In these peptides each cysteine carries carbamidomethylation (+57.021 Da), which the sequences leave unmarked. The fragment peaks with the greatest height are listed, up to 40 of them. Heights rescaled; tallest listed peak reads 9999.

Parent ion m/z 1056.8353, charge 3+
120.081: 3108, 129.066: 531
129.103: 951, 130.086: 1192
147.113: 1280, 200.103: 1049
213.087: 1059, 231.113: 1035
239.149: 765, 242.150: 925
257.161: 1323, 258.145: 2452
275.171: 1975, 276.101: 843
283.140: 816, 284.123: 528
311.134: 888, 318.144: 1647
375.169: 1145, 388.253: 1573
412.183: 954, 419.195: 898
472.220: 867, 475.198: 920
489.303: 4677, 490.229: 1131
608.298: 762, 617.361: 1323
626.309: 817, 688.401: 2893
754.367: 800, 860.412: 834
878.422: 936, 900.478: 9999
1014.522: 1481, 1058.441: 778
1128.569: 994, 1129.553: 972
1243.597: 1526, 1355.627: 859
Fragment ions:
* 147.113 = y1+
* 275.171 = y2+
* 388.253 = y3+
* 489.303 = y4+
* 617.361 = y5+
* 688.401 = y6+
* 900.478 = y8+
* 1014.522 = y9+
* 1128.569 = y10+
* 1243.597 = y11+
* 878.422 = b8+
* 129.103 = y1-H2O+
* 130.086 = y1-NH3+
* 257.161 = y2-H2O+
* 258.145 = y2-NH3+
* 318.144 = b3-H2O+
* 419.195 = b4-H2O+
* 490.229 = b5-H2O+
* 860.412 = b8-H2O+
* 200.103 = int(QA)
* 213.087 = int(PD)
* 242.150 = int(QL)
* 276.101 = int(M(ox)Q)
* 284.123 = int(PDA)
* 375.169 = int(QVM(ox))
* 412.183 = int(PDAQ)
* 475.198 = int(M(ox)QAQ)
* 120.081 = F immonium
Likeliest peptide: TSFTAEQLQVM(ox)QAQFAQDNNPDAQTLQK - 90%
Monoisotopic mass: 3167.4830 Da
Share of listed intensity explained: 83%
Backbone bonds with an ion: 11 of 27
Neutral mass: 3167.484 Da
Order not fixed by the main ion series: T1-L8, Q9-Q17, P21-D22

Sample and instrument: The biological source of the sample is Homo sapiens. Digestion protease: trypsin. The method of fragmentation was HCD.